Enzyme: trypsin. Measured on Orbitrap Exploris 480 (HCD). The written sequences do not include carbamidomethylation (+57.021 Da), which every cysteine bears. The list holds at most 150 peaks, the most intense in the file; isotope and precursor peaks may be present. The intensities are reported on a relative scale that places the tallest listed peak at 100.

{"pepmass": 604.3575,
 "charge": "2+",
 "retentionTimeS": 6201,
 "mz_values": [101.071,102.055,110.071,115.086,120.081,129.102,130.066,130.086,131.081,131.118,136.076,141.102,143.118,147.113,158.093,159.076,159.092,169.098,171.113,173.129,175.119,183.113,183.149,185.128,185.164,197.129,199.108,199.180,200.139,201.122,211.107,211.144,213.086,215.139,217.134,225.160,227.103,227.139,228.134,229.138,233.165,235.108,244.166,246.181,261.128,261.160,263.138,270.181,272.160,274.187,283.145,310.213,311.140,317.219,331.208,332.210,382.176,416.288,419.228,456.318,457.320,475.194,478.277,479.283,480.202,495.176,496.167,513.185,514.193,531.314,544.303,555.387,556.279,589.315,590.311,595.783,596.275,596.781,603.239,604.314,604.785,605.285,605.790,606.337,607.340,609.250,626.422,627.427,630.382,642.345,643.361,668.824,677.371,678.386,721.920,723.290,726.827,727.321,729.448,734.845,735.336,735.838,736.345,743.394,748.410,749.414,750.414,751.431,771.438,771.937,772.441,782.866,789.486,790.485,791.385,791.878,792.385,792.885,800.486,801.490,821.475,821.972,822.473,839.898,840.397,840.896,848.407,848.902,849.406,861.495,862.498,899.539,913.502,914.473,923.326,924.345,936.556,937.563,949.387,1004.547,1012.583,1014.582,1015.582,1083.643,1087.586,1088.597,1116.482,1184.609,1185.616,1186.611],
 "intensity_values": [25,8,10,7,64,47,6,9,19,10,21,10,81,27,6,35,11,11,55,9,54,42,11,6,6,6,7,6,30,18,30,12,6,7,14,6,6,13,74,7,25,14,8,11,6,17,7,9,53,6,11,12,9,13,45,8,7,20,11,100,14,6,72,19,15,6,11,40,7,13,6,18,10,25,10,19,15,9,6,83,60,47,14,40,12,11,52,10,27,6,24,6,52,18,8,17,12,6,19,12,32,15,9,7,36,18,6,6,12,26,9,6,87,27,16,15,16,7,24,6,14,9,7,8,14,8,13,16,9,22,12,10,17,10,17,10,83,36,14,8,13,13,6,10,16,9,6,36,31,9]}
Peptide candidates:
- SAIFYAVPIVK, probability 0.99
Mods: none | Monoisotopic mass: 1206.7012 Da | Bonds covered: 8 of 10 | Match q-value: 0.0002
Marked peaks:
147.11  y1
246.18  y2
456.32  y4
555.39  y5
626.42  y6
789.49  y7
936.56  y8
159.08  b2
272.16  b3
419.23  b4
129.10  y1-H2O
130.09  y1-NH3
131.08  a2
244.17  a3
310.21  int(VPI)
382.18  int(FYA)
120.08  F immonium
136.08  Y immonium
457.32  y4 13C
627.43  y6 13C
790.49  y7 13C
937.56  y8 13C
Probably mixed in: GIVTGIEKDVAVVDVGLK [z=3] - b2 171.11, b3 270.18, y3 317.22, y4 416.29, y5 531.31, y6 630.38, y7 729.45, y8 800.49, b9 913.50, y10 1014.58